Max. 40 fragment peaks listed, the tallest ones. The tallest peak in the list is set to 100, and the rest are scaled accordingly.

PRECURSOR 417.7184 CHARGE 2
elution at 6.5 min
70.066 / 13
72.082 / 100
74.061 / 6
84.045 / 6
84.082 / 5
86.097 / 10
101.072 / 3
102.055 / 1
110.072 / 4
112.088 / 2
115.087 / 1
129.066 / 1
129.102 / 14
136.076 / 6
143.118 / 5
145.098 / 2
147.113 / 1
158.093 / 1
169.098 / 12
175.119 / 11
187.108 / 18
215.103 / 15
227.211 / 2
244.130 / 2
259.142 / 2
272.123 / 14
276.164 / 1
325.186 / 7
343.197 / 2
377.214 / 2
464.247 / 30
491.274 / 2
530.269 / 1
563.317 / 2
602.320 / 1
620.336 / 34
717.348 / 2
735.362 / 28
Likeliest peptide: VDGVSTTR
Confidence: firm, 99%
Not ruled out: none
Mods: none
Calculated mass: 833.4243 Da
Error: -2.5 ppm
Explained intensity: 73%
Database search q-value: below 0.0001
Taxon: Myxococcus xanthus
Order not fixed by the main ion series: none
Ions assigned: [(72.082, "imm. V"), (74.061, "imm. T"), (112.088, "imm. R-NH3"), (158.093, "y(1)-NH3"), (175.119, "y(1)"), (187.108, "a(2)"), (215.103, "b(2)"), (244.130, "a(3)"), (259.142, "y(2)-NH3"), (272.123, "b(3)"), (276.164, "y(2)"), (377.214, "y(3)"), (464.247, "y(4)"), (563.317, "y(5)"), (602.320, "y(6)-H2O"), (620.336, "y(6)"), (717.348, "y(7)-H2O"), (735.362, "y(7)")]

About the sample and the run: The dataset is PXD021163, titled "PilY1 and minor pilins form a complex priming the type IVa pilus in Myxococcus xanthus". organism=Myxococcus xanthus DK 1622. Experimental condition: strain: DK1622 derivative. Digest: trypsin. Recorded on Q Exactive.